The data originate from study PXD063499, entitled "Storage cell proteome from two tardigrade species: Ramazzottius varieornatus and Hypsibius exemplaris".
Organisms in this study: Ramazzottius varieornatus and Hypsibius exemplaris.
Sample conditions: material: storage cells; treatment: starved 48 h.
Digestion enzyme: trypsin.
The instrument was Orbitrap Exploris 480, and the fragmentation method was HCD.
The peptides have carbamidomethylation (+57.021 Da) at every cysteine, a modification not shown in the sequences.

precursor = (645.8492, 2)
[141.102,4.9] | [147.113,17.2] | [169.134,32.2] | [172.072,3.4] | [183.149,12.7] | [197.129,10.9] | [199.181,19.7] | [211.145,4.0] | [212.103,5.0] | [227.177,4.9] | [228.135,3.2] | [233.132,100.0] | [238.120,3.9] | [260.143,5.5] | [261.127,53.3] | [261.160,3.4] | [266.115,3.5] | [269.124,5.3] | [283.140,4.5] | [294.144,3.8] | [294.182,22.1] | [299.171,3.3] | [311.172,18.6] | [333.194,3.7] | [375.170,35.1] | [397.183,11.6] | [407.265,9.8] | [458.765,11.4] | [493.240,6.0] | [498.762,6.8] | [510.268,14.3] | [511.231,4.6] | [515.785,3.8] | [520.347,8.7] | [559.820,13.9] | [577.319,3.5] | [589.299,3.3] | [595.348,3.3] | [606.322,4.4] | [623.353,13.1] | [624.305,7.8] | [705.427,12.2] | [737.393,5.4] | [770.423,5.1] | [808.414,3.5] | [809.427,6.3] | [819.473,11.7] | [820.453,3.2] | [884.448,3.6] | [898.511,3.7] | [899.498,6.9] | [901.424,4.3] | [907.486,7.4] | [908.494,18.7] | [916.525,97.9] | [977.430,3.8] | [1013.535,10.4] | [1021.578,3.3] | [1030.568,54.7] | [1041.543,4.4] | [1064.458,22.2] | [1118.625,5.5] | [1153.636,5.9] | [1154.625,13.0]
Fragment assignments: 147.113: y1 +K, 294.182: y2 +F, 407.265: y3 +I, 520.347: y4 +I, 705.427: y6 +GQ, 819.473: y7 +N, 916.525: y8 +P, 458.765: y8++, 1030.568: y9 +N, 515.785: y9++, 261.127: b2 +M[+15.9949]I, 375.170: b3 +N, 899.498: y8-NH3, 1013.535: y9-NH3, 197.129: b2-CH4SO, 311.172: b3-CH4SO, 233.132: a2, 172.072: internal NG, 199.181: internal II-CO, 212.103: internal NP, 227.177: internal II, 228.135: internal IN, 261.160: internal IF, 269.124: internal PNG, 299.171: internal GQI, 397.183: internal PNGQ, 510.268: internal PNGQI, 623.353: internal PNGQII
Top candidate: M[+15.9949]INPNGQIIFK
Probability: 0.99
Not ruled out: n/a
Precursor error: +2.8 ppm; Taxon: Ramazzottius varieornatus; Peptide ends: one end was not made by the enzyme